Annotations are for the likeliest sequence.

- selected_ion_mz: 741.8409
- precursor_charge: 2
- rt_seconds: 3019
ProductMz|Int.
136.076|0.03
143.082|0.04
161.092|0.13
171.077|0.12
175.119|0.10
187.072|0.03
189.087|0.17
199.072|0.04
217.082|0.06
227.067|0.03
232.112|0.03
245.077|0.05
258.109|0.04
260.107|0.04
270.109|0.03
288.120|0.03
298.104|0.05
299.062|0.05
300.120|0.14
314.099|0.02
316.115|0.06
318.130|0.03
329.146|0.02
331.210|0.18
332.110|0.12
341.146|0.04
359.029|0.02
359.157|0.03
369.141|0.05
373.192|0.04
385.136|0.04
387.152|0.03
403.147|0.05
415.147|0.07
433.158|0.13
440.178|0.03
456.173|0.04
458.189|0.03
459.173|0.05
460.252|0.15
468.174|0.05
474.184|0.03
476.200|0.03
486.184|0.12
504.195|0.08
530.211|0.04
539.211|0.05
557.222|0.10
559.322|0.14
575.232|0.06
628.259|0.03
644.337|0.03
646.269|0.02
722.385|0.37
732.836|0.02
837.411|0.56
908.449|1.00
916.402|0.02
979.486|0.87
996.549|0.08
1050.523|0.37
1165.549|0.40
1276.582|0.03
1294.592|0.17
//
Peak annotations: {"y1 +R": 175.119, "y3 +GV": 331.210, "y4 +E": 460.252, "y5 +V": 559.322, "y6 +Y": 722.385, "y7 +D": 837.411, "y8 +A": 908.449, "y9 +A": 979.486, "y10 +A": 1050.523, "y11 +D": 1165.549, "y12 +E": 1294.592, "b2 +TS": 189.087, "b3 +E": 318.130, "b4 +D": 433.158, "b5 +A": 504.195, "b6 +A": 575.232, "b7 +A": 646.269, "y12-H2O": 1276.582, "b2-H2O": 171.077, "b3-H2O": 300.120, "b4-H2O": 415.147, "b5-H2O": 486.184, "b6-H2O": 557.222, "b7-H2O": 628.259, "a2": 161.092, "a5": 476.200, "prec-H2O^2": 732.836, "internal AA": 143.082, "internal DA": 187.072, "internal SE-H2O": 199.072, "internal SE": 217.082, "internal ED-H2O": 227.067, "internal ED": 245.077, "internal DAA": 258.109, "internal EDA-H2O": 298.104, "internal SED-H2O": 314.099, "internal EDA": 316.115, "internal DAAA": 329.146, "internal SED": 332.110, "internal EDAA": 387.152, "internal SEDA": 403.147, "immonium Y": 136.076}
Peptide candidates:
#1 TSEDAAADYVEGVR, 99%
Chemical formula: C61H95N17O26
Precursor mass error: +2.6 ppm
Explained intensity: 88%
Bond coverage: 11 of 13
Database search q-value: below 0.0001
From protein: Dihydroorotate dehydrogenase (quinone), mitochondrial (Dhodh, G3HAH3)

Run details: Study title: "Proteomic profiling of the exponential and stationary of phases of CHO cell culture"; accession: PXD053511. The specimen is from Cricetulus griseus. Sample details: strain: CHO-K1GS (non-antibody producing); material: cell pellet; medium: CD FortiCHO with 4 mM L-glutamine; treatment: cycloheximide before harvest; dose: 100 µg/ml for 5 min; time: 96 h (exponential phase). The protein sample was treated with trypsin for digestion. Instrument = Orbitrap Eclipse; fragmentation = HCD.